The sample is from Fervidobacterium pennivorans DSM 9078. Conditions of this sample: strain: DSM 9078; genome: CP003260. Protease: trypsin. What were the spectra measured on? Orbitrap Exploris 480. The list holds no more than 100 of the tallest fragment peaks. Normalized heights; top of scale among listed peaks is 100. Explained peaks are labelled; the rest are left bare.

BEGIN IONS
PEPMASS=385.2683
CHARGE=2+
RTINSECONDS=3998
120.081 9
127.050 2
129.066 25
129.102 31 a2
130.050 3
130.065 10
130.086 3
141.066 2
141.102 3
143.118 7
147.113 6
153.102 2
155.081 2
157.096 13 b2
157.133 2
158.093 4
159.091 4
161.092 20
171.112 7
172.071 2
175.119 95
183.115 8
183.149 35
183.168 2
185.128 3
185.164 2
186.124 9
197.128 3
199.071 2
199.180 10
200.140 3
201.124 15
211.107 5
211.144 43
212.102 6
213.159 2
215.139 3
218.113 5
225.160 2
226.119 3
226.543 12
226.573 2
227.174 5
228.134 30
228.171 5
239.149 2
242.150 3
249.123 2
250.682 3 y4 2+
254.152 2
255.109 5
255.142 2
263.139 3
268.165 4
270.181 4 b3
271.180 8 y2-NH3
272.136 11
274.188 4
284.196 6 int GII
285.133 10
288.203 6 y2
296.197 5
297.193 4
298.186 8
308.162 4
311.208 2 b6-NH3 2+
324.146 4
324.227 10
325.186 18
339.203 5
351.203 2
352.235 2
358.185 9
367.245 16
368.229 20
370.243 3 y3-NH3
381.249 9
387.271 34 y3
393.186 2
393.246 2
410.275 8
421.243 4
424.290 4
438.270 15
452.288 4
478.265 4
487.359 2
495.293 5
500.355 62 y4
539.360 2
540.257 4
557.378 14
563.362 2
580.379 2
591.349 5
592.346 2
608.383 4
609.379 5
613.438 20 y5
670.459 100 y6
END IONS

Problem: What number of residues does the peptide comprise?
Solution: 7 residues.

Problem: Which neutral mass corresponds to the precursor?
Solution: (m/z − 1.00728) × 2 = 768.522 Da.

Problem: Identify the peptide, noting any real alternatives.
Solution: VGIIVRL (fairly confident)

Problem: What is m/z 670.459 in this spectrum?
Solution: The ion at m/z 670.459 is y6, corresponding to the last 6 residues (GIIVRL), charge 1+.

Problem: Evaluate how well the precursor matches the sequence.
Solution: Theory gives m/z 385.2684; the error is then -0.1 ppm.

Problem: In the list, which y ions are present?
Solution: y2, y3, y4, y5 and y6.